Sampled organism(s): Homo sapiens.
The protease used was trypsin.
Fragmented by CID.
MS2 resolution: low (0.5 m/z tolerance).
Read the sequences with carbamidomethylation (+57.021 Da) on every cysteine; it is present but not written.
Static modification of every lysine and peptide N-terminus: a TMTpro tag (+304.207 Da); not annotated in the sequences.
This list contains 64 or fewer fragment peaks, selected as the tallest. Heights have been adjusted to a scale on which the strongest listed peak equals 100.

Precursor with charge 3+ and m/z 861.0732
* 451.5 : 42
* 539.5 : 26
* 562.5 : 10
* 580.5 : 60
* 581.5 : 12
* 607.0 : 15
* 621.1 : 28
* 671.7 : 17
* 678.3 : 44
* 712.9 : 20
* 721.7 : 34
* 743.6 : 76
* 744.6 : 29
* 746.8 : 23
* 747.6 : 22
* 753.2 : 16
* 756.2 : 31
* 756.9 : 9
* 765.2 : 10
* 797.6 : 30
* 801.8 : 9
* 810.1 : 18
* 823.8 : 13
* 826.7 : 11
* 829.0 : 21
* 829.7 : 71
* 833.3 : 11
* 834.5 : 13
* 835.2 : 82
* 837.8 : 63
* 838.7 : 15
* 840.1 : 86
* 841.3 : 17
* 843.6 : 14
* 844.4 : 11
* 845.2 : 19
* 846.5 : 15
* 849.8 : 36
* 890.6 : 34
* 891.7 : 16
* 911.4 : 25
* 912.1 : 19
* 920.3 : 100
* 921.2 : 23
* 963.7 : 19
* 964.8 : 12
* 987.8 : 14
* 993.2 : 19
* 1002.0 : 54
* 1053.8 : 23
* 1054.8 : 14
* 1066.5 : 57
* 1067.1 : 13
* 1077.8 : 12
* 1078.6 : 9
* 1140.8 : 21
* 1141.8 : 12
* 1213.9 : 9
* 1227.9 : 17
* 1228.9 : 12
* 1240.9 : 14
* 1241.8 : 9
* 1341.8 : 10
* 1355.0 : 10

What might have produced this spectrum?
HCFDVNYNSSYM[Oxidation]YEK - 99%

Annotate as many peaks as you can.
451.5 -> y1, 539.5 -> b6 2+, 562.5 -> y2-H2O, 580.5 -> y2, 581.5 -> y2 isotope, 621.1 -> b7 2+, 671.7 -> y8 2+, 678.3 -> b8 2+, 721.7 -> b9 2+, 743.6 -> y3, 744.6 -> y3 isotope, 753.2 -> y9 2+, 756.2 -> b10-H2O 2+, 765.2 -> b10 2+, 810.1 -> y10 2+, 837.8 -> b11-H2O 2+, 846.5 -> b11 2+ or b4-H2O, 890.6 -> y4, 891.7 -> y4 isotope, 920.3 -> b12 2+, 963.7 -> b5, 964.8 -> b5 isotope, 1053.8 -> y5, 1054.8 -> y5 isotope, 1077.8 -> b6, 1078.6 -> b6 isotope, 1140.8 -> y6, 1141.8 -> y6 isotope, 1227.9 -> y7, 1228.9 -> y7 isotope, 1341.8 -> y8